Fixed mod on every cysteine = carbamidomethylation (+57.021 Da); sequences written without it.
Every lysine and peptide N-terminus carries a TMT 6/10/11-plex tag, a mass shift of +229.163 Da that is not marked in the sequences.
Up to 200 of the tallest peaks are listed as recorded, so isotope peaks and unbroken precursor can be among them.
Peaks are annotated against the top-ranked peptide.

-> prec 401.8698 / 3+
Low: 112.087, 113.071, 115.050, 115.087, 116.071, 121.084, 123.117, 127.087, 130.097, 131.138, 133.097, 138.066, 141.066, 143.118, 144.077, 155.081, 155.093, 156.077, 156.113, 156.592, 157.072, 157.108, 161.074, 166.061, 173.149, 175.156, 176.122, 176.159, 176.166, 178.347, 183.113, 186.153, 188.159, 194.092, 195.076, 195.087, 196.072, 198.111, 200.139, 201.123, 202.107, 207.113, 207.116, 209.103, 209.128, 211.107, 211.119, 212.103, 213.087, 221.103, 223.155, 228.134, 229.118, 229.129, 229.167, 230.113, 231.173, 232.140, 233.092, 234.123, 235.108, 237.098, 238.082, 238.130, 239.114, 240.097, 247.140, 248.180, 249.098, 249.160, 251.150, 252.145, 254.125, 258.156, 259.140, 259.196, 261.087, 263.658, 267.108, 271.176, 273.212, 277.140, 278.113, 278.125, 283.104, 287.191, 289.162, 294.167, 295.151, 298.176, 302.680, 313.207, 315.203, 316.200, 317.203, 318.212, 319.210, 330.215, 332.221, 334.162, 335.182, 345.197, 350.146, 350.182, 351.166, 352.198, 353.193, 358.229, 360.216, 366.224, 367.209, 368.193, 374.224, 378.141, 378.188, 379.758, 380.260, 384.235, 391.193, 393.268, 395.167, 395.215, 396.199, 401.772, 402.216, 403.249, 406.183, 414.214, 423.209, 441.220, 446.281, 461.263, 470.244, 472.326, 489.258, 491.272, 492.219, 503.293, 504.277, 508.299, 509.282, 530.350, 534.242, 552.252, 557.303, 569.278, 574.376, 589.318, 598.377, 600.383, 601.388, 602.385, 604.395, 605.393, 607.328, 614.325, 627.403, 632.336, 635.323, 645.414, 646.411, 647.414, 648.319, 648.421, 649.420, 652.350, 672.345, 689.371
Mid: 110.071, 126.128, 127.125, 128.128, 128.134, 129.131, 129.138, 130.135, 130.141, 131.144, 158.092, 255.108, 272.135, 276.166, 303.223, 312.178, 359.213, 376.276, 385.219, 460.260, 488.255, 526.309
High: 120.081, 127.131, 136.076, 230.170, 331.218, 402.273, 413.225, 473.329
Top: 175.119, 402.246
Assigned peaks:
110.071	imm. H
112.087	imm. R-NH3
120.081	imm. F
121.084	imm. F 13C
126.128	tag reporter
127.125	tag reporter
127.131	tag reporter
128.128	tag reporter
128.134	tag reporter
129.131	tag reporter
129.138	tag reporter
130.135	tag reporter
130.141	tag reporter
131.138	tag reporter
131.144	tag reporter
156.592	y2++
157.108	y1-H2O
158.092	y1-NH3
175.119	y1
176.122	y1 13C
230.170	intact tag
231.173	intact tag 13C
294.167	y2-H2O
295.151	y2-NH3
312.178	y2
331.218	a1
332.221	a1 13C
359.213	b1
360.216	b1 13C
395.167	QEH internal
423.209	y3-H2O
441.220	y3
460.260	a2
461.263	a2 13C
470.244	b2-H2O
488.255	b2
489.258	b2 13C
552.252	y4-NH3
569.278	y4
607.328	a3
635.323	b3
Sequence: EEFQEHR - 0.95
Mods: only the fixed ones
Chemical formula: C49[13C]4H79N14[15N]O17
Calculated mass: 1202.5883 Da
Bonds covered: 6 of 6
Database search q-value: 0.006
Residues whose order the peaks leave open: none

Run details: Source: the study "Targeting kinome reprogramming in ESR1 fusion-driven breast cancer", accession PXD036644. Organisms in this study: Homo sapiens and Mus musculus. Digestion enzyme: trypsin. Spectra were recorded on LTQ Orbitrap using HCD fragmentation.